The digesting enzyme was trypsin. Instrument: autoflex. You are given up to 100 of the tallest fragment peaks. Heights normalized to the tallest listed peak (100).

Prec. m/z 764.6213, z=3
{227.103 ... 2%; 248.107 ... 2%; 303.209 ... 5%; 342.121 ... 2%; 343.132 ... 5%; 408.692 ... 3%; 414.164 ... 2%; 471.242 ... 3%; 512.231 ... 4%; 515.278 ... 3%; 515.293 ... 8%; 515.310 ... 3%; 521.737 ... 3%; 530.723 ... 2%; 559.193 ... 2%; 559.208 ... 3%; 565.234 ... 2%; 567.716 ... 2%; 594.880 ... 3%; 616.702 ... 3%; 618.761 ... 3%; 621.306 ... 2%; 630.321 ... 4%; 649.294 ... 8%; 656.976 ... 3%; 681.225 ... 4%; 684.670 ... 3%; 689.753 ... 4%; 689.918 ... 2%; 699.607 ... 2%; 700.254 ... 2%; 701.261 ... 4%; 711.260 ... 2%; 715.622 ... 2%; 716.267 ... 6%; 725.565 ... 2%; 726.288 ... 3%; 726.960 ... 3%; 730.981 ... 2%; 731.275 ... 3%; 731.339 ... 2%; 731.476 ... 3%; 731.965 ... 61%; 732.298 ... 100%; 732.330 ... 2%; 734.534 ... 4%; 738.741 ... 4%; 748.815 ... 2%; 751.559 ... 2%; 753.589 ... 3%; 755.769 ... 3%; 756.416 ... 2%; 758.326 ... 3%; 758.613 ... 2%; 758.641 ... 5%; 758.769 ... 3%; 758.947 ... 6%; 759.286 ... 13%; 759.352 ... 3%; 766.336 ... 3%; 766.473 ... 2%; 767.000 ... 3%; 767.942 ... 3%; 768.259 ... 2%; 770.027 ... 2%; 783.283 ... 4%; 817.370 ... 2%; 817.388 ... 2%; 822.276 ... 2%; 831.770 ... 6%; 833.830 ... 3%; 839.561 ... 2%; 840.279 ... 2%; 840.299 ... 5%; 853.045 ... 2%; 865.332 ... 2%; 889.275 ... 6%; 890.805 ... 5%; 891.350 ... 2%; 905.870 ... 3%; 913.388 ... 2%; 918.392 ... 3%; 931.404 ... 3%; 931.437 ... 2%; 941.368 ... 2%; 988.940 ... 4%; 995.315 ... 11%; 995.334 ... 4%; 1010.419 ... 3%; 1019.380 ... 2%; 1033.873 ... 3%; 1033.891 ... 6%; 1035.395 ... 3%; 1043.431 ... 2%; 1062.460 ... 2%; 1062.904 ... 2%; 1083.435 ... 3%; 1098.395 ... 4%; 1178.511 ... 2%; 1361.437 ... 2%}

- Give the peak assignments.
  227.103 b2 | 303.209 y2 | 342.121 b3 | 408.692 y7 2+ | 512.231 b5 | 515.293 y4 | 530.723 y9 2+ | 559.193 b10 2+ | 567.716 b11-H3PO4 2+ | 616.702 b11 2+ | 630.321 y5 | 649.294 b6 | 681.225 b12 2+ | 689.753 b13-H3PO4 2+ | 700.254 y12 2+ | 731.965 prec-H3PO4 3+ | 732.298 prec-H3PO4 3+ isotope | 738.741 b13 2+ | 758.613 prec-H2O 3+ | 758.947 prec-NH3 3+ | 759.286 prec-NH3 3+ isotope | 759.352 y6 | 822.276 y14 2+ | 831.770 b15 2+ | 840.299 b16-H3PO4 2+ | 889.275 b16 2+ | 890.805 y15 2+ | 891.350 y16-H3PO4 2+ | 913.388 y8-H2O | 931.404 y8 | 995.334 b18 2+ | 1019.380 b10-H3PO4 | 1043.431 y9-NH3 | 1361.437 b12

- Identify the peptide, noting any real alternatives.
  PEDAVHEDS(ph)GDEDGEDPDKR
Conf.: very high, 99%

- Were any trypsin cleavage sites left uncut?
  The enzyme failed to cut after K19, giving a count of 1.

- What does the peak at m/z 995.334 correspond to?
  m/z 995.334 = b18 2+; the first 18 residues (PEDAVHEDSGDEDGEDPD), charge 2+.